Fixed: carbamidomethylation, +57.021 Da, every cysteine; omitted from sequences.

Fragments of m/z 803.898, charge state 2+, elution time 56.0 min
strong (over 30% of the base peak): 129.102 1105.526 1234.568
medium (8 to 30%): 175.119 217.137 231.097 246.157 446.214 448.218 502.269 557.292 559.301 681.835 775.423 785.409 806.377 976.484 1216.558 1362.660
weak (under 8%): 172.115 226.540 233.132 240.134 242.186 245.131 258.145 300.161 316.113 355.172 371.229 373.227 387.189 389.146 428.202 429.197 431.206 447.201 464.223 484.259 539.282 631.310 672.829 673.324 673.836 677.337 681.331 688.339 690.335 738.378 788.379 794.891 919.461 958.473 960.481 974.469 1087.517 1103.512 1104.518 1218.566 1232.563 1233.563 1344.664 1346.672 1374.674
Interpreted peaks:
  175.119 y1 +R
  246.157 y2 +A
  464.223 y3 +W(diox)
  677.337 y5 +NV
  806.377 y6 +E
  919.461 y7 +I
  976.484 y8 +G
  1105.526 y9 +E
  1234.568 y10 +E
  1362.660 y11 +K
  681.835 y11++
  738.378 y12++ +L
  245.131 b2 +ML
  373.227 b3 +K
  502.269 b4 +E
  631.310 b5 +E
  688.339 b6 +G
  446.214 y3-H2O
  447.201 y3-NH3
  958.473 y8-H2O
  1087.517 y9-H2O
  1216.558 y10-H2O
  1344.664 y11-H2O
  672.829 y11-H2O++
  673.324 y11-NH3++
  484.259 b4-H2O
  217.137 a2
  794.891 prec-H2O++
  240.134 int. KE-H2O
  242.186 int. LK
  258.145 int. KE
  316.113 int. EEG
  371.229 int. LKE
  387.189 int. KEE
  429.197 int. EEGI
Candidate sequences:
- MLKEEGIENVW(diox)AR | probable
Mods: dioxidation on W11 | Monoisotopic mass: 1605.7821 Da | Intensity explained: 56% | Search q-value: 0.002 | Source protein: Serine-pyruvate aminotransferase/archaeal aspartate aminotransferase (Ferpe_0342, H9UAE0) | Location: 252-264 | Taxon: Fervidobacterium pennivorans | Observed mass: 1605.781 Da

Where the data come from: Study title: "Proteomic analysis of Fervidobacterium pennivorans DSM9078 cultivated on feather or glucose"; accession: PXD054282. Sample source (organism): Fervidobacterium pennivorans DSM 9078. Sample details: strain: DSM 9078; genome: CP003260. The protein sample was treated with trypsin for digestion. Instrument for these spectra: Orbitrap Exploris 480.